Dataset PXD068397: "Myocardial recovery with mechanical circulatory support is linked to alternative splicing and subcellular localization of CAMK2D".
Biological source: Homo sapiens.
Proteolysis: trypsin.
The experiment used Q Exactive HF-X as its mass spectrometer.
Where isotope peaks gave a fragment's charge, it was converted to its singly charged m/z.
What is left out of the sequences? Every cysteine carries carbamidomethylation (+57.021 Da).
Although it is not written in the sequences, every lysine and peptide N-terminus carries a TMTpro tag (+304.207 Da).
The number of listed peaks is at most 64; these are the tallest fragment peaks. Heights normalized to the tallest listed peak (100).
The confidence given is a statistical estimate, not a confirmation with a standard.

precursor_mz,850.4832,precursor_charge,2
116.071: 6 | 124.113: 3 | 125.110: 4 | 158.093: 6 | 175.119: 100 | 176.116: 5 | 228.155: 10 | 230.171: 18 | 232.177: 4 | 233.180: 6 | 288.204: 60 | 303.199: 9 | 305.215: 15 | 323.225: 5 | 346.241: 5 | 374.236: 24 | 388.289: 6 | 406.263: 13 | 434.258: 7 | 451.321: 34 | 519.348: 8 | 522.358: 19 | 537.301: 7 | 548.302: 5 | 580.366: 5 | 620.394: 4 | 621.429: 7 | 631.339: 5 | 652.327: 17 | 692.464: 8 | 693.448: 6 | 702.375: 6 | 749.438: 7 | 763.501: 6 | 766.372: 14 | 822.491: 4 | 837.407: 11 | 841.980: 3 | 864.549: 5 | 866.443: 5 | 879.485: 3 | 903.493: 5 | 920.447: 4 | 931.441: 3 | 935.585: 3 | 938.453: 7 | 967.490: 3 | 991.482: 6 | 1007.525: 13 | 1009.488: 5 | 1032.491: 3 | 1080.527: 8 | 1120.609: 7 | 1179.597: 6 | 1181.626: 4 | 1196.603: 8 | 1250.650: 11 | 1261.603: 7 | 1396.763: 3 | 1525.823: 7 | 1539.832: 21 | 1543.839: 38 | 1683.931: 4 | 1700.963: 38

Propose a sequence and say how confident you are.
TLTEEELEK - near certain, 99%

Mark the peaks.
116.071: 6 unknown | 124.113: 3 unknown | 125.110: 4 unknown | 158.093: 6 unknown | 175.119: 100 unknown | 176.116: 5 unknown | 228.155: 10 unknown | 230.171: 18 unknown | 232.177: 4 unknown | 233.180: 6 unknown | 288.204: 60 unknown | 303.199: 9 unknown | 305.215: 15 cleaved tag | 323.225: 5 unknown | 346.241: 5 unknown | 374.236: 24 unknown | 388.289: 6 unknown | 406.263: 13 b1 | 434.258: 7 unknown | 451.321: 34 y1 | 519.348: 8 b2 | 522.358: 19 unknown | 537.301: 7 unknown | 548.302: 5 unknown | 580.366: 5 y2 | 620.394: 4 b3 | 621.429: 7 unknown | 631.339: 5 unknown | 652.327: 17 unknown | 692.464: 8 unknown | 693.448: 6 y3 | 702.375: 6 unknown | 749.438: 7 b4 | 763.501: 6 unknown | 766.372: 14 unknown | 822.491: 4 y4 | 837.407: 11 unknown | 841.980: 3 precursor-NH3++ | 864.549: 5 unknown | 866.443: 5 unknown | 879.485: 3 unknown | 903.493: 5 unknown | 920.447: 4 unknown | 931.441: 3 unknown | 935.585: 3 unknown | 938.453: 7 unknown | 967.490: 3 unknown | 991.482: 6 unknown | 1007.525: 13 b6 | 1009.488: 5 unknown | 1032.491: 3 unknown | 1080.527: 8 unknown | 1120.609: 7 b7 | 1179.597: 6 unknown | 1181.626: 4 y7 | 1196.603: 8 unknown | 1250.650: 11 unknown | 1261.603: 7 unknown | 1396.763: 3 unknown | 1525.823: 7 unknown | 1539.832: 21 unknown | 1543.839: 38 unknown | 1683.931: 4 unknown | 1700.963: 38 unknown

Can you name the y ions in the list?
y1, y2, y3, y4 and y7.

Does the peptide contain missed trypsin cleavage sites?
There are none.

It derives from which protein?
Myomesin-3 (MYOM3, Q5VTT5), residues 985 to 993.